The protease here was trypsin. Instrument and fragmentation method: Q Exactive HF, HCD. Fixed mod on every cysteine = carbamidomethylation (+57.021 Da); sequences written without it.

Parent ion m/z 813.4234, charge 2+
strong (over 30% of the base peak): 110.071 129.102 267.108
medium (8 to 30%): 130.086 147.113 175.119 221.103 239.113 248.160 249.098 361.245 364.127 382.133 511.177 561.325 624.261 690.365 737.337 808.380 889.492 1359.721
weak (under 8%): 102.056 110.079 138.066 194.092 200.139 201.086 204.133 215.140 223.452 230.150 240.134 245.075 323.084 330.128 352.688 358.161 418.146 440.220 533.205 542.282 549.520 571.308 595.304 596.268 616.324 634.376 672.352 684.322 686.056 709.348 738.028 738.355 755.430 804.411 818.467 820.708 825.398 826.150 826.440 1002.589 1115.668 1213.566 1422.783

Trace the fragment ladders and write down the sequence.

Precursor record: m/z 813.4234 | charge 2+ | neutral mass 1624.832 Da.

Reading from the C-terminal end, the y series starts at water plus a proton (19.018):
y1 147.113: +128.095 = K
y2 248.160: +101.047 = T
y3 361.245: +113.085 = L/I
y5 561.325: +200.080 = tentatively A + E, order unknown
y6 690.365: +129.040 = E
y7 818.467: +128.102 = K
y8 889.492: +71.025 = A
y9 1002.589: +113.097 = L/I
y10 1115.668: +113.079 = L/I
y12 1359.721: +244.053 = tentatively D + E, order unknown
Whole peptide (MH+) minus the last y ion: 266.12 = tentatively E + H, order unknown

b ions: N-terminus first, starting mass one proton (1.007):
b2 267.108: +266.101 = tentatively E + H, order unknown
b3 382.133: +115.025 = D
b4 511.177: +129.044 = E
b5 624.261: +113.084 = L/I
b6 737.337: +113.076 = L/I
b7 808.380: +71.043 = A

Partial sequence: [266.101 Da]DELLAKE[200.080 Da]LTK. Read L as L or I.

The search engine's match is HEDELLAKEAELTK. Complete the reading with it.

- HE: calculated 266.102, observed 266.101
- AE: calculated 200.080, observed 200.080
Its calculated mass is 1624.831 Da, and the precursor gives 1624.832.

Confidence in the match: 0.99
Ion assignments: 102.056 Imm-E, 110.071 Imm-H, 129.102 y1-H2O, 130.086 y1-NH3, 147.113 y1, 200.139 int(AK), 201.086 int(EA), 215.140 int(LT), 230.150 y2-H2O, 239.113 a2, 245.075 int(ED), 248.160 y2, 249.098 b2-H2O, 267.108 b2, 330.128 int(EAE), 358.161 int(DEL), 361.245 y3, 364.127 b3-H2O, 382.133 b3, 511.177 b4, 561.325 y5, 596.268 a5, 624.261 b5, 672.352 y6-H2O, 690.365 y6, 709.348 a6, 737.337 b6, 804.411 prec-H2O++, 808.380 b7, 818.467 y7, 889.492 y8, 1002.589 y9, 1115.668 y10, 1359.721 y12